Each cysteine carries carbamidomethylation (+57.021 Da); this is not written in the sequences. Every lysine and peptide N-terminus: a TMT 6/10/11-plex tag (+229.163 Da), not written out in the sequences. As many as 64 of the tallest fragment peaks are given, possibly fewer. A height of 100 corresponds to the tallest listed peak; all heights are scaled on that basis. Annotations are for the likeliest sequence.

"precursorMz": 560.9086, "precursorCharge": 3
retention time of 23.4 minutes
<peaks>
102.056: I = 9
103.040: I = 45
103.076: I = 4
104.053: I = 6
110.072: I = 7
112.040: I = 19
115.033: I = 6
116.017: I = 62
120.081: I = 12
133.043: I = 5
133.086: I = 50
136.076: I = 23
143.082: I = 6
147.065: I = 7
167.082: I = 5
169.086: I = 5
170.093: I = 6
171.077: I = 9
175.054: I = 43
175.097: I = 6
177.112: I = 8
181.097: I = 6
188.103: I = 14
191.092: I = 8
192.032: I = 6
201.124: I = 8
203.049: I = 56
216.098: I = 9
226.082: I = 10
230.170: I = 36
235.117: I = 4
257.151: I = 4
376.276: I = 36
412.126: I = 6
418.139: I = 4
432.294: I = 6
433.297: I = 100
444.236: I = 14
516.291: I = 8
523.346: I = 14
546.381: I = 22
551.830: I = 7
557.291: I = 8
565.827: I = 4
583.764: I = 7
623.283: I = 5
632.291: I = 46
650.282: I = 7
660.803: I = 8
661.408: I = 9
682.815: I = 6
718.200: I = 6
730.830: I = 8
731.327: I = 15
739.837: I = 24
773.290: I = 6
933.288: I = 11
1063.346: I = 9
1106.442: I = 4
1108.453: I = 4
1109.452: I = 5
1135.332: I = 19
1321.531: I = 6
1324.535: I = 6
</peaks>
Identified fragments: none made
Proposed peptide: no reliable match
Measured neutral mass: 1679.704 Da

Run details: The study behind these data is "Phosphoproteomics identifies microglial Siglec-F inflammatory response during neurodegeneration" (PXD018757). Origin (species): Mus musculus. Enzyme: trypsin. Fragmented by HCD.